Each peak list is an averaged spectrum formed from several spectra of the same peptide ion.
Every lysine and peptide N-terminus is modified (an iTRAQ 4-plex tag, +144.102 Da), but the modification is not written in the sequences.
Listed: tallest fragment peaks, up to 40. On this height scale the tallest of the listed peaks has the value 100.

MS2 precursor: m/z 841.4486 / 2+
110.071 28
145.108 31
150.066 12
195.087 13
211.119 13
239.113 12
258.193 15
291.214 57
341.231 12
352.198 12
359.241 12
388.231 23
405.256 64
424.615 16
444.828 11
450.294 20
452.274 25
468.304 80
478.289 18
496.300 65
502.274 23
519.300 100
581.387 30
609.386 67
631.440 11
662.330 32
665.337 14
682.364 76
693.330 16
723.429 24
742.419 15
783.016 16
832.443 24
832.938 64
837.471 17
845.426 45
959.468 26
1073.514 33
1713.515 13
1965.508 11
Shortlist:
- ITHINNYYNNK, 99%
PTMs: only the fixed ones; Calculated mass: 1680.8827 Da; Explained intensity: 85%; Backbone bonds with an ion: 10 of 10; Order not shown by the fragments: none
Ions assigned: y1 291.214, y2 405.256, y3 519.300, y4 682.364, y5 845.426, y6 959.468, y7 1073.514, y9(2+) 662.330, b1 258.193, b2 359.241, b3 496.300, b4 609.386, b5 723.429, b6 837.471, y2-17 388.231, y3-17 502.274, y4-17 665.337, b2-18 341.231, b3-18 478.289, a3 468.304, a4 581.387, parent-18(2+) 832.443, parent-17(2+) 832.938, internal TH-28 211.119, internal TH 239.113, internal THI 352.198, H immonium 110.071, tag ion 145.108

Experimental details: Sample: Plasmodium falciparum. Tandem mass spectra were obtained by HCD.